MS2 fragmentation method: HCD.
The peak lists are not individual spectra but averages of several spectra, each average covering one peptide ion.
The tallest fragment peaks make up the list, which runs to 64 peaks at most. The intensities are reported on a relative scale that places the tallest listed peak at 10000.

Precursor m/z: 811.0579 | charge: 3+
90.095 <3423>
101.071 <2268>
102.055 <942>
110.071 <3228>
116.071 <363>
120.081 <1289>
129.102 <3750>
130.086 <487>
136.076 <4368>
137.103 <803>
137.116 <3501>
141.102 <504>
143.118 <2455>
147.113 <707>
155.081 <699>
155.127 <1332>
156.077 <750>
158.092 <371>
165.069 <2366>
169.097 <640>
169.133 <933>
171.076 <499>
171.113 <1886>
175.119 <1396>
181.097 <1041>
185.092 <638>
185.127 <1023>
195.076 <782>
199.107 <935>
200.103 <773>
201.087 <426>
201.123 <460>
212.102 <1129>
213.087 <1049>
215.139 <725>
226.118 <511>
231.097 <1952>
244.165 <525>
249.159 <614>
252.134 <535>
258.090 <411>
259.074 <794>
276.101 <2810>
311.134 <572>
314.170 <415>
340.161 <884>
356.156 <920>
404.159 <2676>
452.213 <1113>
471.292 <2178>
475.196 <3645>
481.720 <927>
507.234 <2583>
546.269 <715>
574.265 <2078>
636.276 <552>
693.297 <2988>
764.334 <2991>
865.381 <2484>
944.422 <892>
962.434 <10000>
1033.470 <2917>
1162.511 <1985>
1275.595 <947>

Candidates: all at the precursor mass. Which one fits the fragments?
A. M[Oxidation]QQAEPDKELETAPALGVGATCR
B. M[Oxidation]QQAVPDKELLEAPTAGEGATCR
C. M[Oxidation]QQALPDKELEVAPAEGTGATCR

Option B. b and y ions with a match: 6 for A, 15 for B and 9 for C.

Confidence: firm, 99%
Assignments:
175.119,y1 +R
507.234,y5
636.276,y6 +E
693.297,y7 +G
764.334,y8 +A
865.381,y9 +T
962.434,y10 +P
481.720,y10++
1033.470,y11 +A
1162.511,y12 +E
1275.595,y13 +L
276.101,b2 +M[Oxidation]Q
404.159,b3 +Q
475.196,b4 +A
574.265,b5 +V
158.092,y1-NH3
944.422,y10-H2O
212.102,b2-CH4SO
258.090,b2-H2O
259.074,b2-NH3
340.161,b3-CH4SO
546.269,a5
141.102,internal AP-CO
143.118,internal AV-CO
169.097,internal AP
171.113,internal AV
181.097,internal PT-H2O
185.092,internal PD-CO
199.107,internal PT
200.103,internal QA
201.087,internal EA
213.087,internal PD
314.170,internal LEA
101.071,immonium Q
102.055,immonium E